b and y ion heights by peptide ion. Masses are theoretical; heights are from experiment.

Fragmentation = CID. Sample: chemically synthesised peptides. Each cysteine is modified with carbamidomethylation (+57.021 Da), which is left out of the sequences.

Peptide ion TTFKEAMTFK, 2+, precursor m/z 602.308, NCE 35
-----
#1 mz:203.103 ab:8 <b2>
#2 mz:294.181 ab:15 <y2>
#3 mz:299.157 ab:2 <y5^2+>
#4 mz:304.158 ab:5 <b5^2+>
#5 mz:395.229 ab:18 <y3>
#6 mz:405.197 ab:5 <b7^2+>
#7 mz:427.726 ab:10 <y7^2+>
#8 mz:455.721 ab:2 <b8^2+>
#9 mz:478.266 ab:5 <b4>
#10 mz:501.260 ab:100 <y8^2+>
#11 mz:526.269 ab:15 <y4>
#12 mz:529.255 ab:10 <b9^2+>
#13 mz:551.784 ab:40 <y9^2+>
#14 mz:597.307 ab:12 <y5>
#15 mz:607.309 ab:8 <b5>
#16 mz:678.346 ab:10 <b6>
#17 mz:726.349 ab:92 <y6>
#18 mz:809.386 ab:12 <b7>
#19 mz:854.444 ab:52 <y7>
#20 mz:910.434 ab:15 <b8>
#21 mz:1001.512 ab:55 <y8>
#22 mz:1057.502 ab:22 <b9>
-----

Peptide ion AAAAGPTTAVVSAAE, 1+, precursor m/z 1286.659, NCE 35
-----
#1 mz:540.278 ab:2 <b7>
#2 mz:641.325 ab:10 <b8>
#3 mz:712.362 ab:17 <b9>
#4 mz:747.388 ab:3 <y8>
#5 mz:811.431 ab:39 <b10>
#6 mz:848.436 ab:2 <y9>
#7 mz:910.499 ab:70 <b11>
#8 mz:945.489 ab:9 <y10>
#9 mz:997.531 ab:47 <b12>
#10 mz:1002.510 ab:19 <y11>
#11 mz:1068.568 ab:88 <b13>
#12 mz:1073.547 ab:10 <y12>
#13 mz:1139.605 ab:100 <b14>
#14 mz:1144.584 ab:10 <y13>
-----

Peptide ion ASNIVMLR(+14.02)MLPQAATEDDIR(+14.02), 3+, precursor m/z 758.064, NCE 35
-----
#1 mz:302.219 ab:22 <y2>
#2 mz:386.203 ab:5 <b4>
#3 mz:417.246 ab:4 <y3>
#4 mz:450.260 ab:13 <b8^2+>
#5 mz:485.272 ab:3 <b5>
#6 mz:515.780 ab:24 <b9^2+>
#7 mz:516.751 ab:9 <y9^2+>
#8 mz:532.273 ab:10 <y4>
#9 mz:565.278 ab:80 <y10^2+>
#10 mz:572.323 ab:40 <b10^2+>
#11 mz:616.312 ab:3 <b6>
#12 mz:620.849 ab:4 <b11^2+>
#13 mz:621.820 ab:10 <y11^2+>
#14 mz:661.315 ab:17 <y5>
#15 mz:684.878 ab:8 <b12^2+>
#16 mz:687.340 ab:5 <y12^2+>
#17 mz:720.397 ab:43 <b13^2+>
#18 mz:729.396 ab:6 <b7>
#19 mz:762.363 ab:1 <y6>
#20 mz:772.398 ab:9 <y13^2+>
#21 mz:806.439 ab:19 <b15^2+>
#22 mz:828.941 ab:9 <y14^2+>
#23 mz:833.400 ab:23 <y7>
#24 mz:870.960 ab:8 <b16^2+>
#25 mz:894.461 ab:16 <y15^2+>
#26 mz:899.513 ab:10 <b8>
#27 mz:904.437 ab:14 <y8>
#28 mz:928.474 ab:3 <b17^2+>
#29 mz:943.995 ab:31 <y16^2+>
#30 mz:985.987 ab:7 <b18^2+>
#31 mz:1000.537 ab:3 <y17^2+>
#32 mz:1030.554 ab:31 <b9>
#33 mz:1032.496 ab:7 <y9>
#34 mz:1042.529 ab:4 <b19^2+>
#35 mz:1057.558 ab:2 <y18^2+>
#36 mz:1129.548 ab:100 <y10>
#37 mz:1143.638 ab:75 <b10>
#38 mz:1242.632 ab:1 <y11>
-----

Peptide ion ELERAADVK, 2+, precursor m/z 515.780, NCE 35
-----
#1 mz:147.113 ab:1 <y1>
#2 mz:246.181 ab:53 <y2>
#3 mz:451.259 ab:4 <y8^2+>
#4 mz:659.383 ab:1 <y6>
#5 mz:670.352 ab:1 <b6>
#6 mz:785.379 ab:100 <b7>
#7 mz:884.447 ab:8 <b8>
-----

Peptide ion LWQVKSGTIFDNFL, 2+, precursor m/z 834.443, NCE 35
-----
#1 mz:279.170 ab:5 <y2>
#2 mz:300.171 ab:11 <b2>
#3 mz:393.213 ab:3 <y3>
#4 mz:428.229 ab:27 <b3>
#5 mz:507.293 ab:5 <b9^2+>
#6 mz:508.240 ab:7 <y4>
#7 mz:527.298 ab:35 <b4>
#8 mz:571.298 ab:3 <y10^2+>
#9 mz:620.832 ab:8 <y11^2+>
#10 mz:638.340 ab:16 <b11^2+>
#11 mz:655.393 ab:54 <b5>
#12 mz:684.862 ab:17 <y12^2+>
#13 mz:695.362 ab:24 <b12^2+>
#14 mz:742.425 ab:23 <b6>
#15 mz:768.393 ab:98 <y6>
#16 mz:768.896 ab:95 <b13^2+>
#17 mz:777.901 ab:14 <y13^2+>
#18 mz:799.446 ab:14 <b7>
#19 mz:869.440 ab:6 <y7>
#20 mz:900.494 ab:17 <b8>
#21 mz:926.462 ab:13 <y8>
#22 mz:1013.494 ab:100 <y9>
#23 mz:1141.589 ab:30 <y10>
#24 mz:1160.646 ab:31 <b10>
#25 mz:1240.657 ab:28 <y11>
#26 mz:1275.673 ab:17 <b11>
#27 mz:1368.716 ab:17 <y12>
#28 mz:1389.716 ab:10 <b12>
-----